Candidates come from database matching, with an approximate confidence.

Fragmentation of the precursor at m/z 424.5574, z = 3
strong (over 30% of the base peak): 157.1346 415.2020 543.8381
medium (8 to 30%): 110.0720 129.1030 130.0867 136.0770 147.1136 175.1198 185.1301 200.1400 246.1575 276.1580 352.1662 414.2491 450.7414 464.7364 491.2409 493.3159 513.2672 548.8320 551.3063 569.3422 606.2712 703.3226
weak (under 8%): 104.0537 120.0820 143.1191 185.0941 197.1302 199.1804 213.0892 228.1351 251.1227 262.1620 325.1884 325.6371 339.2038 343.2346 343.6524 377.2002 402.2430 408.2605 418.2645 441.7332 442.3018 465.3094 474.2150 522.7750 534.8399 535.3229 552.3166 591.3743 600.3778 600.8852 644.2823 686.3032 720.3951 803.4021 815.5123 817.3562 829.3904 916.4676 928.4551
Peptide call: NLKVNPDNMAR
ID confidence: near certain
Could also be: none in contention
Modifications: none; Molecular formula: C52H90N18O17S; Theoretical neutral mass: 1270.6452 Da; Precursor error: +4.1 ppm; Precursor neutral mass: 1270.650 Da; Order taken from the database: N1-L2, K3-V4
Peak annotations: 104.0537 (imm(M)); 175.1198 (y1); 200.1400 (a2); 228.1351 (b2); 246.1575 (y2); 325.1884 (b6-NH3++); 339.2038 (b3-NH3); 343.6524 (y6-NH3++); 352.1662 (y6++); 377.2002 (y3); 474.2150 (y4-NH3); 491.2409 (y4); 522.7750 (y9++); 552.3166 (b5-NH3); 569.3422 (b5); 606.2712 (y5); 686.3032 (y6-NH3); 703.3226 (y6); 817.3562 (y7)

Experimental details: Recorded for this sample: material: cells; genotype: wild type; treatment: electron donor: ethanol; dose: 20 mM; medium: sulfate basal medium with cobalt and vitamin B12; time: mid-exponential phase. Cleaved with trypsin. Fragmentation by HCD; spectra measured on Orbitrap Exploris 480.